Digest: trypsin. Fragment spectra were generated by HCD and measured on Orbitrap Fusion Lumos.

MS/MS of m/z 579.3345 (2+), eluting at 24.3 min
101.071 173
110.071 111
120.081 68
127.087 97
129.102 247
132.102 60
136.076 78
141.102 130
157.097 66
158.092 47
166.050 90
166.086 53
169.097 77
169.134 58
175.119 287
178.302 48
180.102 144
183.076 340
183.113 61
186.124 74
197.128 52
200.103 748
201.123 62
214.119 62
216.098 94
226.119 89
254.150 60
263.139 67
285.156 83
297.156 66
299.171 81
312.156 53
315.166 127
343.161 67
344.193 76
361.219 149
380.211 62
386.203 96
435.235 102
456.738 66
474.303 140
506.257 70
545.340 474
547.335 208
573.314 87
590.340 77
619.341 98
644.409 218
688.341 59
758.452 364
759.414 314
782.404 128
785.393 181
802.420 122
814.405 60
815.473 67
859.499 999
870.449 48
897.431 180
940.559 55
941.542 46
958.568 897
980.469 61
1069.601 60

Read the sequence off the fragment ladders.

Neutral mass 1156.654 Da (precursor m/z 579.3345, 2+).

y ladder, starting at 19.018 for water plus a proton, read from the C-terminus:
y1 175.119: +156.101 = R
y3 361.219: +186.100 = maybe S + V; order not shown
y4 474.303: +113.084 = L/I
y5 545.340: +71.037 = A
y6 644.409: +99.069 = V
y7 758.452: +114.043 = N
y8 859.499: +101.047 = T
y9 958.568: +99.069 = V
From the last y ion to the whole peptide (MH+): 199.09 = maybe A + Q; order not shown

b ions read from the N-terminal end; the starting point is a proton (1.007):
b2 200.103: +199.096 = maybe A + Q; order not shown
b3 299.171: +99.068 = V

That gives [199.096 Da]VTNVAL[186.100 Da]R; these steps do not settle the rest. Any L could be I.

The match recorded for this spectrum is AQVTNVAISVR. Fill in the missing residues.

AQ weighs 199.096, for the gap of 199.096.
SV weighs 186.100, for the gap of 186.100.
Total: 1156.656 Da calculated, 1156.654 Da from the precursor.

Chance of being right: 99%
Fragment ions:
m/z 101.071: immonium Q
m/z 158.092: y1-NH3+
m/z 175.119: y1+
m/z 183.076: b2-NH3+
m/z 183.113: internal VT-H2O
m/z 186.124: internal NV-CO
m/z 200.103: b2+
m/z 201.123: internal VT
m/z 214.119: internal NV
m/z 216.098: internal TN
m/z 285.156: internal NVA
m/z 297.156: internal VTN-H2O
m/z 299.171: b3+
m/z 315.166: internal VTN
m/z 344.193: y3-NH3+
m/z 361.219: y3+
m/z 386.203: internal TNVA
m/z 474.303: y4+
m/z 545.340: y5+
m/z 644.409: y6+
m/z 758.452: y7+
m/z 859.499: y8+
m/z 940.559: y9-H2O+
m/z 941.542: y9-NH3+
m/z 958.568: y9+
m/z 1069.601: y10-NH3+